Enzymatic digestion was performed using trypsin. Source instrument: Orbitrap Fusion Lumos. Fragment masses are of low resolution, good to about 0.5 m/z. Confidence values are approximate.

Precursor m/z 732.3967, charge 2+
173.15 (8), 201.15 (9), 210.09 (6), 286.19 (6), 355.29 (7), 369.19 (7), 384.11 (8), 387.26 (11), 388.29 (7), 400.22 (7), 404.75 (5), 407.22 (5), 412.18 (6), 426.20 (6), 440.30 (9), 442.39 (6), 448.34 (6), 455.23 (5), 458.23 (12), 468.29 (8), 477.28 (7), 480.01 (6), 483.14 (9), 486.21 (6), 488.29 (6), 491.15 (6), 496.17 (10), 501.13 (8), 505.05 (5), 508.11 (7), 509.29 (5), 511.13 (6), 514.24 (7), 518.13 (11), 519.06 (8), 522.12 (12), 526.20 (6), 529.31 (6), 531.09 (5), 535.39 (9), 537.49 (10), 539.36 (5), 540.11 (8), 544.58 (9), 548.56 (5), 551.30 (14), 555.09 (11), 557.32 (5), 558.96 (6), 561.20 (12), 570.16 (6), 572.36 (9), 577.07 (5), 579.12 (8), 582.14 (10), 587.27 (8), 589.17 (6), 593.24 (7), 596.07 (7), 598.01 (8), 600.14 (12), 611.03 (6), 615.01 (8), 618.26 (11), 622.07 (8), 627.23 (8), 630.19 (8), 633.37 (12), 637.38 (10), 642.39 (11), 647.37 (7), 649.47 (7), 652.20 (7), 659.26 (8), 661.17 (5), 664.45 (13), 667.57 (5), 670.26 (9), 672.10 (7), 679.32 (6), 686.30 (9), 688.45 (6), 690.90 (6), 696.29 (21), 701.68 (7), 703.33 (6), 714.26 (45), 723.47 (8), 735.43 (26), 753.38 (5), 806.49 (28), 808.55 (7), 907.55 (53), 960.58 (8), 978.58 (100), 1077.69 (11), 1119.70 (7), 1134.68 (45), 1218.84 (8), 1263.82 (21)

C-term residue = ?
Residue: arginine (R).

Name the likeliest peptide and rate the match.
{"SIEGVATAALYAAAR": 0.99}

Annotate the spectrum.
- 978.58: y10
- 907.55: y9
- 1134.68: y12
- 806.49: y8
- 735.43: y7
- 1263.82: y13
- 551.30: y5
- 664.45: y6
- 458.23: a5
- 387.26: b4
- 1077.69: y11
- 201.15: b2
- 173.15: a2
- 960.58: y10-H2O
- 723.47: precursor-H2O²⁺
- 468.29: b5-H2O
- 647.37: y6-NH3
- 369.19: b4-H2O
- 1119.70: a12
- 388.29: y4
- 529.31: a6
- 486.21: b5
- 557.32: b6